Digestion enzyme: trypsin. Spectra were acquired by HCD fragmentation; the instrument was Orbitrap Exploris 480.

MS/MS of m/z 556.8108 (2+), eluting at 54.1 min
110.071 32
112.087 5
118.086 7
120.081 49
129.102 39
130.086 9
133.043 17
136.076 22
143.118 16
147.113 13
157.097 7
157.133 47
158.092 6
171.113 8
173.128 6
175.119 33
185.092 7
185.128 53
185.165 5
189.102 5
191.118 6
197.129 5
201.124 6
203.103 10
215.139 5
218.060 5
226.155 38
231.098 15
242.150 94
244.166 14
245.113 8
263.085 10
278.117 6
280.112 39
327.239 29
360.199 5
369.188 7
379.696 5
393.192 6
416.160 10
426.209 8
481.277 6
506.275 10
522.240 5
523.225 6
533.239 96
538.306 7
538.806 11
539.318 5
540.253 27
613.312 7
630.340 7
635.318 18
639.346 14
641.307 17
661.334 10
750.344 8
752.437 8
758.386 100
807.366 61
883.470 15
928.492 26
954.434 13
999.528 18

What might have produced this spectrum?
  IAGLPKPTGC[+57.0215]V (0.99)

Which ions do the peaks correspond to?
y(1) 118.086
y(2) 278.117
y(5) 533.239
y(6) 661.334
y(7) 758.386
y(7)^2 379.696
y(9) 928.492
y(10) 999.528
b(2) 185.128
b(3) 242.150
a(2) 157.133
internal PTGC[+57.0215] 416.160
internal PKPTG 481.277
internal PKPTGC[+57.0215] 641.307
C(cam) immonium 133.043
Probable second peptide in the scan: C[+57.0215]FGDELMSR, charge 2, m/z 557.74; its peaks: y(1) 175.119, y(3) 393.192, y(4) 506.275, y(5) 635.318, y(6) 750.344, y(7) 807.366, y(8) 954.434